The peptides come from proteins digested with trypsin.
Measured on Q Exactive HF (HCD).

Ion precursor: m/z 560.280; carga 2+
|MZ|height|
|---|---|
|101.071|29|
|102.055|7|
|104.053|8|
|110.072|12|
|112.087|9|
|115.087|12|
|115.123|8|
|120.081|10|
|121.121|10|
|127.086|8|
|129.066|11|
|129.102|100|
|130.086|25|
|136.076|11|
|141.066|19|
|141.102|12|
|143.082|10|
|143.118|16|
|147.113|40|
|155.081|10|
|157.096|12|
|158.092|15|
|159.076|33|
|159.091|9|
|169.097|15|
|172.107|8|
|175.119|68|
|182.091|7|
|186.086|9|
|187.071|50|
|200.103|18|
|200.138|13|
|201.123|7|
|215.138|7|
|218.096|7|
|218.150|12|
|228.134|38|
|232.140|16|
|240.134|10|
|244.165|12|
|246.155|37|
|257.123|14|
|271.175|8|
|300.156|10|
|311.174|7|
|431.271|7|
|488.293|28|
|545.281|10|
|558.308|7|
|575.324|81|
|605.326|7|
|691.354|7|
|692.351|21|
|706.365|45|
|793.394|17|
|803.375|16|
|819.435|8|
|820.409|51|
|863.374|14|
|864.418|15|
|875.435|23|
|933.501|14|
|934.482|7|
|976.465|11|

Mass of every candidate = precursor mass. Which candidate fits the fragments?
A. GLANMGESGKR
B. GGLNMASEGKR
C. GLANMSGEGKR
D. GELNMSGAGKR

D fits best.

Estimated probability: 99%
Ions assigned:
y6: 575.324
y1: 175.119
y8: 820.409
b2: 187.071
y7: 706.365
a2: 159.076
y5: 488.293
y8-NH3: 803.375
y1-NH3: 158.092
y9: 933.501
b3: 300.156
int(GAG): 186.086
imm(R-NH3): 112.087
imm(M): 104.053
imm(E): 102.055
y4: 431.271